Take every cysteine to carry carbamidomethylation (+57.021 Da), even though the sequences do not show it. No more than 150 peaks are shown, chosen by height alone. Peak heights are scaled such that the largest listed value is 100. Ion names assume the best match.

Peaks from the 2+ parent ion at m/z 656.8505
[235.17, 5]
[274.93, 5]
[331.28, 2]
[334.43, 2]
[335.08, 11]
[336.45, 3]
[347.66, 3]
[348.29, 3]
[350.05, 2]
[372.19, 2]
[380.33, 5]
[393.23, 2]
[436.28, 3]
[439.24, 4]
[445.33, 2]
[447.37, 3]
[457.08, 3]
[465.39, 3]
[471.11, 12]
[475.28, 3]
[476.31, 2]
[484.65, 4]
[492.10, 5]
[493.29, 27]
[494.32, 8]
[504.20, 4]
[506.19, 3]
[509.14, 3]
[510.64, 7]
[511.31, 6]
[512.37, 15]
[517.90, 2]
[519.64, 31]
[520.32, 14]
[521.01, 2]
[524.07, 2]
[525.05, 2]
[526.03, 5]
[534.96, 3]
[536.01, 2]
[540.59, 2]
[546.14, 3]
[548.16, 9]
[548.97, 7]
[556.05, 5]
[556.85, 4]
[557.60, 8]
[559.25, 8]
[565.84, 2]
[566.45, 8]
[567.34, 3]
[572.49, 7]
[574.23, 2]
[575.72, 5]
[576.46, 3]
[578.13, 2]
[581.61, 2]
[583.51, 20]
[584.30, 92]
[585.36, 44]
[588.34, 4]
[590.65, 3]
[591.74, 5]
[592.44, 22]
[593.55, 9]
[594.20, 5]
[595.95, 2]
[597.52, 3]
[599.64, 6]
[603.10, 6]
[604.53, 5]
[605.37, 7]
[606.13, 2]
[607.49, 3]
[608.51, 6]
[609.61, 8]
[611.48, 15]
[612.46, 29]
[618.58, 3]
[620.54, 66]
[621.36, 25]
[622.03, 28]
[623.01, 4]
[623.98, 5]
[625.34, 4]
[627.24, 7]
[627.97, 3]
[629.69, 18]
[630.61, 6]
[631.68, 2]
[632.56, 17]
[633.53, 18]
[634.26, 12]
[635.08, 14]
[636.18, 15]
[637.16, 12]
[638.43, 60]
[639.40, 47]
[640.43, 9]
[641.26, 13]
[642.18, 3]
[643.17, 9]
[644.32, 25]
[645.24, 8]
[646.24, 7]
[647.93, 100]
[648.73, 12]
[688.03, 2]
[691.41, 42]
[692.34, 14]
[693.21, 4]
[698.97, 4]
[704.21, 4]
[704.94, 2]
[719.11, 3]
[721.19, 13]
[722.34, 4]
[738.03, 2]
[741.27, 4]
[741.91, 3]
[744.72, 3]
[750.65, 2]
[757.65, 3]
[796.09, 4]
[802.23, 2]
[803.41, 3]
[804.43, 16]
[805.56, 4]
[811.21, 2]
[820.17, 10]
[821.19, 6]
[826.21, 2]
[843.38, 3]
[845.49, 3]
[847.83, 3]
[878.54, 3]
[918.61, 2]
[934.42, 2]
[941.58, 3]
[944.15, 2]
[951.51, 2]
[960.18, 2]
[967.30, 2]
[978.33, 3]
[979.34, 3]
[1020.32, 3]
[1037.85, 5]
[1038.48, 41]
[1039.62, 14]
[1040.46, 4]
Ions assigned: y3 at 335.08 | b3 at 372.19 | y4 at 436.28 | b4-NH3 at 492.10 | y5 at 493.29 | y5 13C at 494.32 | b4 at 509.14 | y10^2 at 519.64 | y6 at 592.44 | y6 13C at 593.55 | a5 at 594.20 | b5 at 622.03 | b5 13C at 623.01 | precursor-H2O^2 at 647.93 | y7 at 691.41 | y7 13C at 692.34 | b6 at 721.19 | b6 13C at 722.34 | y8 at 804.43 | y8 13C at 805.56 | y9 at 941.58 | y10 at 1038.48 | y10 13C at 1039.62
Proposed peptide: NCPHIVVGTPGR[+6.0201]
How sure: 0.99
Intensity explained: 29%
Bonds covered: 8 of 11
From protein: Spliceosome RNA helicase Ddx39b (Ddx39b, Q9Z1N5)
Order taken from the database: N1-C2, P10-R12

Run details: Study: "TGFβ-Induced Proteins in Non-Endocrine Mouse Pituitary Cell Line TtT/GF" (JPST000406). Biological source: Mus musculus. The enzyme used for digestion was trypsin. The instrument used was LTQ Orbitrap. Fragment tolerance: 0.5 m/z.